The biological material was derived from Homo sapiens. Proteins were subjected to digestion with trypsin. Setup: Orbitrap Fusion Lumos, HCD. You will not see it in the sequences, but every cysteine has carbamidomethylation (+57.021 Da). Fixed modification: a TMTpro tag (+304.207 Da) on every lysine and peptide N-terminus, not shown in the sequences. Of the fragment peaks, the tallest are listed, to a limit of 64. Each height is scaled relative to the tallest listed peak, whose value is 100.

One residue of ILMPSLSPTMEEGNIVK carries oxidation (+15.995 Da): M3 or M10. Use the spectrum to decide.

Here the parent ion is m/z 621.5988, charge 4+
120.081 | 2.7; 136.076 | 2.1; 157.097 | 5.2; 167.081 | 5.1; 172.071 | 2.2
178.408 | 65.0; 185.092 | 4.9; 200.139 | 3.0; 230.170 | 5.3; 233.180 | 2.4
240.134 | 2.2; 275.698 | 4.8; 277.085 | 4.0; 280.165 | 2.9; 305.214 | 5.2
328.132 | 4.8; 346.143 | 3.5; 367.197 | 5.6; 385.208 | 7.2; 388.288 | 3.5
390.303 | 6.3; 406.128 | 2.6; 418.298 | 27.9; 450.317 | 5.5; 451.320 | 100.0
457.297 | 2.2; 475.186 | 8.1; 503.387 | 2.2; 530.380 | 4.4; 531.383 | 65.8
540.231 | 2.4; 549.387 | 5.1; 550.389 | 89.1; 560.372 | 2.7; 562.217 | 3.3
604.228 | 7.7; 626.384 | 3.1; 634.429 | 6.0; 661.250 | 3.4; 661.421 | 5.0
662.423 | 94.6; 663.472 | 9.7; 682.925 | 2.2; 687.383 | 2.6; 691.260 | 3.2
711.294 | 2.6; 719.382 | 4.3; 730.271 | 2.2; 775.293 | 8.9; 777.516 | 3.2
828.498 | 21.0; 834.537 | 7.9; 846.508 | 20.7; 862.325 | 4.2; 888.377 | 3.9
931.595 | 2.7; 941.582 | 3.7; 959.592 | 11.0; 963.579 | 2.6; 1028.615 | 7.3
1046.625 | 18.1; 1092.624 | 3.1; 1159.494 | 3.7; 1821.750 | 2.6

b3 at 662.423, b5 at 846.508 and b7 at 1046.625 will fit M10 but will not fit M3. M10 is the modified position, so the peptide reads ILMPSLSPTM[Oxidation]EEGNIVK.

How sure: 99%
Fragment matches:
int. PS-28: 157.097
int. PS-18: 167.081
int. GN: 172.071
int. PS: 185.092
y2^2: 275.698
int. M[Oxidation]E: 277.085
cleaved tag: 305.214
int. PTM[Oxidation]-18: 328.132
int. PTM[Oxidation]: 346.143
int. PSLS: 385.208
a1: 390.303
int. M[Oxidation]EE: 406.128
b1: 418.298
y1: 451.320
int. PTM[Oxidation]E: 475.186
a2: 503.387
b2: 531.383
y2: 550.389
int. PTM[Oxidation]EE: 604.228
a3: 634.429
int. PTM[Oxidation]EEG: 661.250
b3: 662.423
y3: 663.472
y10-64^2: 687.383
y10^2: 719.382
y4: 777.516
b5-18: 828.498
y5: 834.537
b5: 846.508
a6: 931.595
b6-18: 941.582
b6: 959.592
y6: 963.579
b7-18: 1028.615
b7: 1046.625
y7: 1092.624